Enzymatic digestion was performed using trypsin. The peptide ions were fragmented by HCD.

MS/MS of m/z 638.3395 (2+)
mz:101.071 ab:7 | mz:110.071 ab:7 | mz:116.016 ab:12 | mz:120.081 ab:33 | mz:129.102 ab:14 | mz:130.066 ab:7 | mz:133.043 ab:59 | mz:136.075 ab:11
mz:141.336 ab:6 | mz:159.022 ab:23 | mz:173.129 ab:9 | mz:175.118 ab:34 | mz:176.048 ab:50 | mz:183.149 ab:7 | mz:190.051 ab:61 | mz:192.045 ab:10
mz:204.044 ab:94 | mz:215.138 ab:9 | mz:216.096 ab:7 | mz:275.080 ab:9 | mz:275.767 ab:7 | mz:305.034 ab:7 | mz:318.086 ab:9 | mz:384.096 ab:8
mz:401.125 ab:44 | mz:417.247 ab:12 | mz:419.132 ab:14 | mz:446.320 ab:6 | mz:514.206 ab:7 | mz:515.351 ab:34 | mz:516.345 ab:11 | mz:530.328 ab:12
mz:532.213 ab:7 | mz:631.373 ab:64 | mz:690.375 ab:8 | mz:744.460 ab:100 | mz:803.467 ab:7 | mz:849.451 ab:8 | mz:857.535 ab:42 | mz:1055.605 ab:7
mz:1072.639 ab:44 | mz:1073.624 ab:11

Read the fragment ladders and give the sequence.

Taking the precursor at m/z 638.3395 with its charge of 2+, we get a neutral mass of 1274.664 Da.

Series: y; read from: C-terminus; start: water plus a proton (19.018):
y1 175.118: +156.100 = R
y3 417.247: +242.129 = maybe E + L/I, or K + N; order not shown
y4 530.328: +113.081 = L/I
y5 631.373: +101.045 = T
y6 744.460: +113.087 = L/I
y7 857.535: +113.075 = L/I
y9 1072.639: +215.104 = maybe N + T, or Q + S; order not shown
Last y -> MH+ (whole peptide): 203.03 = C(+57.02) with the terminal +43.01

b ions: N-terminus first, starting mass one proton (1.007):
b1 204.044: +203.037 = C(+57.02) with the terminal +43.01
b2 318.086: +114.042 = N
b3 419.132: +101.046 = T
b4 532.213: +113.081 = L/I

Combined: (carb)-C(cam)NTLLTL[242.129]R. These steps give only the mass of each gap. L stands for leucine or isoleucine, which have the same mass.

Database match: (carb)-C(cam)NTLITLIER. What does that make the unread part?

Gap 242.129 -> IE (242.127)
Calculated mass 1274.665 Da; observed 1274.664 Da.

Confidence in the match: high
Peak assignments:
y1: 175.118
y3: 417.247
y4: 530.328
y5: 631.373
y6: 744.460
y7: 857.535
y9: 1072.639
b1: 204.044
b2: 318.086
b3: 419.132
b4: 532.213
y9-NH3: 1055.605
b3-H2O: 401.125
b4-H2O: 514.206
a1: 176.048
TL internal: 215.138
NT internal: 216.096
immonium C(cam): 133.043